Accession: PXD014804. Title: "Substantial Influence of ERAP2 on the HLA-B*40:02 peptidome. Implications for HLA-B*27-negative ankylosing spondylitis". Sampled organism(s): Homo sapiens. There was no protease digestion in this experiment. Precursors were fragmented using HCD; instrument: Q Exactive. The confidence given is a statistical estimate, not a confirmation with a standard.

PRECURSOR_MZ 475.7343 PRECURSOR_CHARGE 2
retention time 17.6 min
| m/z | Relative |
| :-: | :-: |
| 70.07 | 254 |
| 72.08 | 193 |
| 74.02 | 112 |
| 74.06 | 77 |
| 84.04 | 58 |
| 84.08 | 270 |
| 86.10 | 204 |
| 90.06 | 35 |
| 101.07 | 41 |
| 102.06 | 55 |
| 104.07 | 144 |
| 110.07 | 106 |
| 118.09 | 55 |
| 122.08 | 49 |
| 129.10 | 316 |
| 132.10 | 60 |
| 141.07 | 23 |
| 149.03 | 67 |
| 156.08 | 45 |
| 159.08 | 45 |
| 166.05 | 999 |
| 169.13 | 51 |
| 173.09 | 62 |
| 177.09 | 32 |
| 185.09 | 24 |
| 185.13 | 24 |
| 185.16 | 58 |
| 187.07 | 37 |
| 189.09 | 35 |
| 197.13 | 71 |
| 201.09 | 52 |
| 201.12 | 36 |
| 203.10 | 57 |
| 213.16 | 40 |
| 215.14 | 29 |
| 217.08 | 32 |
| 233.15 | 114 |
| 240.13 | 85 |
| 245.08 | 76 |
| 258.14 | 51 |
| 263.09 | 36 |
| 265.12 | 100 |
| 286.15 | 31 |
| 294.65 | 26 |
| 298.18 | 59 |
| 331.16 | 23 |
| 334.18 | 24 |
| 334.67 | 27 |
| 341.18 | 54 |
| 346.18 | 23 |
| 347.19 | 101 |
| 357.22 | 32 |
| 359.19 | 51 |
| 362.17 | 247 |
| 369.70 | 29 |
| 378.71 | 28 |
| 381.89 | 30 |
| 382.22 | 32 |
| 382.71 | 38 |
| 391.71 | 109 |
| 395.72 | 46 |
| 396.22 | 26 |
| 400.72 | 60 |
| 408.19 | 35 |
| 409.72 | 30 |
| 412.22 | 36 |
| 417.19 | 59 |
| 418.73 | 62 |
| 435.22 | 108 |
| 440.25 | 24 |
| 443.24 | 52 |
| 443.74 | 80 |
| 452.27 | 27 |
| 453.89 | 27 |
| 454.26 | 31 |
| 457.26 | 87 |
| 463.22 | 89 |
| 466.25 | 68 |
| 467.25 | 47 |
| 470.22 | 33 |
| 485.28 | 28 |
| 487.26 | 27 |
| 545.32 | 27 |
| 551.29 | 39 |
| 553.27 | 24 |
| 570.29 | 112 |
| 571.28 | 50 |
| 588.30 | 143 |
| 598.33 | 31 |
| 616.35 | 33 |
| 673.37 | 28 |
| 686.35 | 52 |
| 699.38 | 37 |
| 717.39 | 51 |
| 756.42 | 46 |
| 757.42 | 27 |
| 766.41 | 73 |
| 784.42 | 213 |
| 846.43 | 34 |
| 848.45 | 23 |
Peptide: KEVQSNM(ox)V
Confidence: fairly confident
Modifications: oxidation on M7; Theoretical neutral mass: 949.4539 Da; Mass error: +0.2 ppm; From protein: Transformation/transcription domain-associated protein (TRRAP, Q9Y4A5); Protein positions: 3639-3646; Taxon: Homo sapiens; Observed mass: 949.454 Da
Labelled peaks:
  118.09 y1
  265.12 y2
  258.14 b2
  357.22 b3
  485.28 b4
  686.35 b6
  417.19 b7^2
  201.12 y2-64
  240.13 b2-18
  334.67 b6-18^2
  408.19 b7-18^2
  443.74 parent-64^2
  72.08 immonium V
  84.04 immonium E-18
  84.08 immonium K-17
  101.07 immonium Q
  102.06 immonium E
Another precursor seems to contribute: KETQTPVM(ox) (2+), giving y1 166.05, b3 359.19, y3 362.17, y4 463.22, b5 588.30, b7 784.42